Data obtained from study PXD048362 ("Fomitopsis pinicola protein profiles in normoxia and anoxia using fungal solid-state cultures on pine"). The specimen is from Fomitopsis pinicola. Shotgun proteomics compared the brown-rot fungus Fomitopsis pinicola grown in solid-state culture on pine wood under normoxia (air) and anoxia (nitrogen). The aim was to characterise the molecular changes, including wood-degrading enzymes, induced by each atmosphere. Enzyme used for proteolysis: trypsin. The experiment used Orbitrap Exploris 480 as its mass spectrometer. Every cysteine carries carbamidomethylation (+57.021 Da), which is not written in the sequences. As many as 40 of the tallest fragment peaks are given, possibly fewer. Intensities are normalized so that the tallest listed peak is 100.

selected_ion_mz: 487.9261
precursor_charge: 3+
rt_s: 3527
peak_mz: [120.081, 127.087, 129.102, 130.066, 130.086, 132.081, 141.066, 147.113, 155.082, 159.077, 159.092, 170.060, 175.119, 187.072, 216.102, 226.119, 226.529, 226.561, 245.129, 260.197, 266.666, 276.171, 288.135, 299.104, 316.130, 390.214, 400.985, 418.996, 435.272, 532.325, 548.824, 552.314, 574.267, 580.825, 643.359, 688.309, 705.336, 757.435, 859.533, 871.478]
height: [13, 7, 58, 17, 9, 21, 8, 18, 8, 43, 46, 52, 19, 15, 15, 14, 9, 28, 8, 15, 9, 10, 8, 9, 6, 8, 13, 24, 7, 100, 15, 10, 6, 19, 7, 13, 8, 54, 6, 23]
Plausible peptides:
* WEFKNPQPFLR, probability 0.50
* WEFKNPQPFIR, probability 0.50
Measured neutral mass: 1460.756 Da
Identified fragments for the leading candidate:
175.119,y1
435.272,y3
532.325,y4
266.666,y4++
757.435,y6
871.478,y7
316.130,b2
705.336,b5
643.359,y5-NH3
574.267,b4-NH3
688.309,b5-NH3
288.135,a2
226.119,PQ internal
245.129,PF internal
276.171,FK internal
390.214,FKN internal
120.081,imm F
159.092,imm W